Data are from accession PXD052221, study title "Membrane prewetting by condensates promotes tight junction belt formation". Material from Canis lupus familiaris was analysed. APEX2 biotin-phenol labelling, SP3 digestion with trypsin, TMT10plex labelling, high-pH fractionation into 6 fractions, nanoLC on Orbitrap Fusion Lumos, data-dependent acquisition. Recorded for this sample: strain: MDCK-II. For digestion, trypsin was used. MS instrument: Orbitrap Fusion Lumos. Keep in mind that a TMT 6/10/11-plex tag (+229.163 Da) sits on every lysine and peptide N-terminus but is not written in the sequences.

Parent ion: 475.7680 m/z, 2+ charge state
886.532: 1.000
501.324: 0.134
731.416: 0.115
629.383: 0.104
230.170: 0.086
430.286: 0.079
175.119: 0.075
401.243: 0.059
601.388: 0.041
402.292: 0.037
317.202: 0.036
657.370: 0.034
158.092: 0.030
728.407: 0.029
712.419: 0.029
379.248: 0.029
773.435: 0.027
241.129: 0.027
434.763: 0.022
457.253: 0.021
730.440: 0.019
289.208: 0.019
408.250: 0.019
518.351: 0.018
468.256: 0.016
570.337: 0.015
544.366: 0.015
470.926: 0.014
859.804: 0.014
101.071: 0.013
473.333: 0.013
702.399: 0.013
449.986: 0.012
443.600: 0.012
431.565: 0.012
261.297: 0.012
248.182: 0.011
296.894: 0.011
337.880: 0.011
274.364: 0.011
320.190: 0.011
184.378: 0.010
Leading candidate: SIAAGM(+15.99)R
Confidence: 0.95
Mods: oxidation on M6; Molecular formula: C36[13C]4H72N11[15N]O12S; Calculated monoisotopic mass: 949.5218 Da; Error: -0.4 ppm; Backbone bonds with an ion: 5 of 6; From protein: Solute carrier family 35 member F3 (SLC35F3, A0A8C0Q1B3); Position in protein: 15-21; Protein's organism: Canis lupus; Observed mass: 949.521 Da; Order not shown by the fragments: A4-G5
Peak labels: b3 = 501.324, b5 = 629.383, tag ion = 230.170, b2 = 430.286, y1 = 175.119, a5 = 601.388, a2 = 402.292, b1 = 317.202, y1-NH3 = 158.092, b6-CH4SO = 712.419, y5-CH4SO = 457.253, a1 = 289.208, y6-CH4SO = 570.337, a3 = 473.333